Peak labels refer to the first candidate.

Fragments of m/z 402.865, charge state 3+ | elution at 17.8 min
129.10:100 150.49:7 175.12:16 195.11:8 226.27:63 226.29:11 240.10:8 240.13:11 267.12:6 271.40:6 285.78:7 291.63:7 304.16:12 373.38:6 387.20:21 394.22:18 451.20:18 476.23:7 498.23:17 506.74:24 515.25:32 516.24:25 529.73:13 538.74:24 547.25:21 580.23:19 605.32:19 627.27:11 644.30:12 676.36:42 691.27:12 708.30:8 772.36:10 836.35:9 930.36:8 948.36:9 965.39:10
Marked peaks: y1 = 175.12 | y2 = 304.16 | y3 = 451.20 | y4 = 580.23 | y5 = 708.30 | y6 = 836.35 | y7 = 965.39 | y8(2+) = 547.25 | y3-CH4SO = 387.20 | y4-CH4SO = 516.24 | y5-CH4SO = 644.30 | y5-NH3 = 691.27 | y6-CH4SO = 772.36 | y7-NH3 = 948.36 | y8-CH4SO(2+) = 515.25 | y8-NH3(2+) = 538.74
Rank 1: IKEQQEM(ox)ER (confidence 99%)
Modifications: oxidation on M7
Formula: C48H83N15O19S
Monoisotopic mass: 1205.5710 Da
Matched intensity: 39%
From protein: Eukaryotic translation initiation factor 3 subunit A (CHLRE_13g564250v5, A0A2K3CZ51)
Residues: 679-687
Species: Chlamydomonas reinhardtii
Observed mass: 1205.573 Da
Order not fixed by the main ion series: none

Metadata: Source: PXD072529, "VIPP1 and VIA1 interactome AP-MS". The study's record names Synechocystis sp. PCC 6803 and Chlamydomonas reinhardtii. The study identifies interaction partners of the chloroplast protein VIA1 and the thylakoid remodelling factor VIPP1, using FLAG and anti-VIPP1 co-immunoprecipitation with mass spectrometry in Chlamydomonas reinhardtii under standard and high light, in wild type and via1 backgrounds, with bead-only or untagged controls. A FLAG IP of a tagged VIA1 ortholog in Synechocystis sp. PCC 6803 tests conservation. Experimental condition: extract: co-immunoprecipitation eluate, in-gel trypsin digest. Enzyme used for proteolysis: trypsin. Fragmentation by HCD.